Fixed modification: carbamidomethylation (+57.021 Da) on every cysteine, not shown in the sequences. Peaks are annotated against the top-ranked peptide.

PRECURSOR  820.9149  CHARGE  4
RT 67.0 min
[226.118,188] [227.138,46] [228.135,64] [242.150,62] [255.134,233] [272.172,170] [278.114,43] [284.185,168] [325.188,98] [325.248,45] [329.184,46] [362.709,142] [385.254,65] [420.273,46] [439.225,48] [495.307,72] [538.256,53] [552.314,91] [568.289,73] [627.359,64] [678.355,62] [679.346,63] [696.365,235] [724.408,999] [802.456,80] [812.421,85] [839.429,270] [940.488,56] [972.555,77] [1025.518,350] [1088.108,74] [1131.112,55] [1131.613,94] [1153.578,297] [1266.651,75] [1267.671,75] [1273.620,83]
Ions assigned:
| m/z | ion |
|---|---|
| 272.172 | y2+ |
| 385.254 | y3+ |
| 627.359 | y5+ |
| 724.408 | y6+ |
| 362.709 | y6++ |
| 839.429 | y7+ |
| 1025.518 | y8+ |
| 1153.578 | y9+ |
| 1266.651 | y10+ |
| 696.365 | b7+ |
| 940.488 | b9+ |
| 495.307 | y4-H2O+ |
| 568.289 | y9-H2O++ |
| 678.355 | b7-H2O+ |
| 679.346 | b7-NH3+ |
| 226.118 | internal PQ |
| 228.135 | internal QV |
| 242.150 | internal IQ |
| 278.114 | internal YN |
| 325.188 | internal PQV |
| 329.184 | internal VQT |
| 552.314 | internal PQVNL |
Plausible peptides:
- GSPQVNLPFPSGDVQTYNIIQWDPNQLPR (90%)
Modified residues: none; Theoretical neutral mass: 3279.6313 Da; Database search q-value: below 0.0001; Source protein: Uncharacterized protein (MXAN_5685, Q1D0K0); Position in protein: 25-53; Species: Myxococcus xanthus

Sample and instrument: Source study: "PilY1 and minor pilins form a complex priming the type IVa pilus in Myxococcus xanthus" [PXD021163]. Organism of origin: Myxococcus xanthus DK 1622. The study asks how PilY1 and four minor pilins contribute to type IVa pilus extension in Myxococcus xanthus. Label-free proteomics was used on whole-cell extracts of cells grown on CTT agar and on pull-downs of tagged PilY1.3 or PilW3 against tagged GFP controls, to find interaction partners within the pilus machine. Sample details: strain: DK1622 derivative. The peptides result from digestion with trypsin. The experiment used Q Exactive as its mass spectrometer.